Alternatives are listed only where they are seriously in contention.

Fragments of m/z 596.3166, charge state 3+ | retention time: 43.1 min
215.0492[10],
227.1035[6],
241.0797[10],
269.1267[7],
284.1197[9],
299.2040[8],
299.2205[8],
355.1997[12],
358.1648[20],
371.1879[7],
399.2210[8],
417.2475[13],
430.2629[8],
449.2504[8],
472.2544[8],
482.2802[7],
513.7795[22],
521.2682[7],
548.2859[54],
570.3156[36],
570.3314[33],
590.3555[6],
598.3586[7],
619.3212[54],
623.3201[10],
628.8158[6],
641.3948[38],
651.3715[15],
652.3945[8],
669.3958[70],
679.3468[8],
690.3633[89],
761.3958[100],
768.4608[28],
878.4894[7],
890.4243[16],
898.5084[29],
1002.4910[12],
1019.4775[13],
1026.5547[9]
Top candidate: KAVEAAVVEEAAAMLER
Confidence in the match: 99%
Formula: C76H131N21O26S | Calculated mass: 1785.9295 Da | Matched intensity: 70% | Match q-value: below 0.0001 | Protein: Single-stranded-DNA-specific exonuclease RecJ (recJ, A0A0H3C6L4) | Protein positions: 353-369 | Order taken from the database: K1-V3, E4-A6, L15-R17
Peaks accounted for:
* 417.2475 = y3
* 548.2859 = y4
* 619.3212 = y5
* 690.3633 = y6
* 761.3958 = y7
* 890.4243 = y8
* 1019.4775 = y9
* 299.2040 = b3
* 570.3314 = b6
* 669.3958 = b7
* 768.4608 = b8
* 449.2504 = b9++
* 1026.5547 = b10
* 513.7795 = b10++
* 651.3715 = b7-H2O
* 641.3948 = a7
* 399.2210 = internal-AVVE

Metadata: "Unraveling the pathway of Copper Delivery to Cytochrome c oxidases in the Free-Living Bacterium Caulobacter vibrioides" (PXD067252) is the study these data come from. Sample organism: Caulobacter vibrioides NA1000. Experimental condition: strain: NA1000; material: whole cells. Proteins were digested with trypsin. The mass spectrometer was timsTOF Pro.